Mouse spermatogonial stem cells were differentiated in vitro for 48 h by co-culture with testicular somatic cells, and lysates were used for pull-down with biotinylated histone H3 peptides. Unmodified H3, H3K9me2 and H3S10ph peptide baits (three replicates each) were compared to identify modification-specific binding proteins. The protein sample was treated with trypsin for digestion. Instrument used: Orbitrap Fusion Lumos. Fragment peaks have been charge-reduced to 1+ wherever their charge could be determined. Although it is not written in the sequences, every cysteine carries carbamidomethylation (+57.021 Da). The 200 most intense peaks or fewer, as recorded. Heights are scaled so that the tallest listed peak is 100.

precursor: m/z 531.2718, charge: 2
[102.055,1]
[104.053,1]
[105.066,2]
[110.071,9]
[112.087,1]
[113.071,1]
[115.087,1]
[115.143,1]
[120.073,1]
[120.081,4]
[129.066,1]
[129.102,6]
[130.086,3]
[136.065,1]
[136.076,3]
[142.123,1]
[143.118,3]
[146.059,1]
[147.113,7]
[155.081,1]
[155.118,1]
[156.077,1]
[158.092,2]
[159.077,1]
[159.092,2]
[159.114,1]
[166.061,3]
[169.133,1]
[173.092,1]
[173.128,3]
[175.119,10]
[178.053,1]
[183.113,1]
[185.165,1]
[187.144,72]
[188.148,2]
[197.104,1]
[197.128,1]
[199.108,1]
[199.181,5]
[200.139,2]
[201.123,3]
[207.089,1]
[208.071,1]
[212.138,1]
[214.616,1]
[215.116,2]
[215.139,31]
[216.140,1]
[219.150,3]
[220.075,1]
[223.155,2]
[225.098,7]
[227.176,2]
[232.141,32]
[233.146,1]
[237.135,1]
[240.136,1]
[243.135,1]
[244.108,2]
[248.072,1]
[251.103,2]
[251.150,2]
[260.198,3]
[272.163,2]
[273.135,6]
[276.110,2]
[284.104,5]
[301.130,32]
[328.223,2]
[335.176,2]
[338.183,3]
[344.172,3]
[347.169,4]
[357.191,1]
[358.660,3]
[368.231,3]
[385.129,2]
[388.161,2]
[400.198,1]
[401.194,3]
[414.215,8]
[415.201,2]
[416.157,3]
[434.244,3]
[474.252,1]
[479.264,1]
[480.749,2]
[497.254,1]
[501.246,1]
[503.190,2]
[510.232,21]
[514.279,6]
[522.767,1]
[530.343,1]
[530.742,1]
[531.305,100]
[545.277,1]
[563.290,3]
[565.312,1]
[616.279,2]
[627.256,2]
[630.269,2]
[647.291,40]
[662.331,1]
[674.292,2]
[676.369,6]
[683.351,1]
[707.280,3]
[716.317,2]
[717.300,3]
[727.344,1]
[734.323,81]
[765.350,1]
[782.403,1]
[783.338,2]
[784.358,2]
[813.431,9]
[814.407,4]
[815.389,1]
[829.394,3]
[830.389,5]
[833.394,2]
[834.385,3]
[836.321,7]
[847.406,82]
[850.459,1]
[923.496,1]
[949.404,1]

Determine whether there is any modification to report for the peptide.
None to report.

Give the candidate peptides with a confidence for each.
TIISHYDGR
Certainty: confident, 99%

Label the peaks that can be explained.
y1: 175.119
y2: 232.141
y3: 347.169
y4: 510.232
y5: 647.291
y6: 734.323
y7: 847.406
y8^2+: 480.749
b2: 215.139
b3: 328.223
y1-NH3: 158.092
y2-NH3: 215.116
y5-NH3: 630.269
y6-H2O: 716.317
y6-NH3: 717.300
y6-H2O^2+: 358.660
y7-H2O: 829.394
y7-H2O^2+: 415.201
b2-H2O: 197.128
a2: 187.144
int(IS-CO): 173.128
int(IS-H2O): 183.113
int(SH-CO): 197.104
int(II-CO): 199.181
int(IS): 201.123
int(SH-H2O): 207.089
int(SH): 225.098
int(II): 227.176
int(HY-CO): 273.135
int(HY): 301.130
int(ISH): 338.183
int(SHY): 388.161
int(HYD): 416.157
int(ISHY): 501.246
int(SHYD): 503.190
H immonium: 110.071
R-NH3 immonium: 112.087
Y immonium: 136.076
a2 isotope: 188.148
b2 isotope: 216.140
y2 isotope: 233.146